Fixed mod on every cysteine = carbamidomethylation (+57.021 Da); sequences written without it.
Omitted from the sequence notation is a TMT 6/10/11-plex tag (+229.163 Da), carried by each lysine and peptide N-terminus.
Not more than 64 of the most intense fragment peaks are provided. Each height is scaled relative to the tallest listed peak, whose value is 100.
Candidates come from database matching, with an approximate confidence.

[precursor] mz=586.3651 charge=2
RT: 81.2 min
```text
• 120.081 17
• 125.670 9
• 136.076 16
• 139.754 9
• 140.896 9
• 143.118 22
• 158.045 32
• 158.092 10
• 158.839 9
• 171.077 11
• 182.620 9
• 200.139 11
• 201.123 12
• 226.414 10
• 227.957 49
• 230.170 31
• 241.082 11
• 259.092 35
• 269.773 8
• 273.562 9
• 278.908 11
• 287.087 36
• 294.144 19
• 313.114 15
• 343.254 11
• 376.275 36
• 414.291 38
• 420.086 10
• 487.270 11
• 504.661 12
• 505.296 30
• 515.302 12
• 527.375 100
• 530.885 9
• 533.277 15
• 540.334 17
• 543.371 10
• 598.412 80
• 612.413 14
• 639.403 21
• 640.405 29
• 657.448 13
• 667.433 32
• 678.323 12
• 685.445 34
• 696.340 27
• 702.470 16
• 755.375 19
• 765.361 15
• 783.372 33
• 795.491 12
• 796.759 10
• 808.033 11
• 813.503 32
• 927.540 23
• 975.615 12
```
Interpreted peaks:
mz,ion
343.254,b(1)+ +L
414.291,b(2)+ +A
527.375,b(3)+ +L
598.412,b(4)+ +A
685.445,b(5)+ +S
813.503,b(6)+ +Q
927.540,b(7)+ +N
667.433,b(5)-H2O+
795.491,b(6)-H2O+
657.448,a(5)+
230.170,whole tag
Peptide: LALASQNIL
Assignment confidence: 0.99
Modified residues: only the fixed ones; Calculated mass: 1170.7175 Da; Cleavages seen: 7 of 8; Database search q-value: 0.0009; Precursor neutral mass: 1170.716 Da

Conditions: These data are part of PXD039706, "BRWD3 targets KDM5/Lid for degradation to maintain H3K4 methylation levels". Origin (species): Drosophila melanogaster. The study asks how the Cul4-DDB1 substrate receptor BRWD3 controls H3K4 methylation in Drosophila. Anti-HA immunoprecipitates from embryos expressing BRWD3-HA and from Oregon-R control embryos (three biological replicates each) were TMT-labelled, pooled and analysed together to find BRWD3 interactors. Conditions of this sample: material: embryos; time: 18-24 h after egg laying; extract: anti-HA immunoprecipitation; mixed conditions: BRWD3-HA IP and Oregon-R control IP, 3 replicates each. Peptides were produced with trypsin as the protease. Which instrument and fragmentation? Orbitrap Fusion and HCD.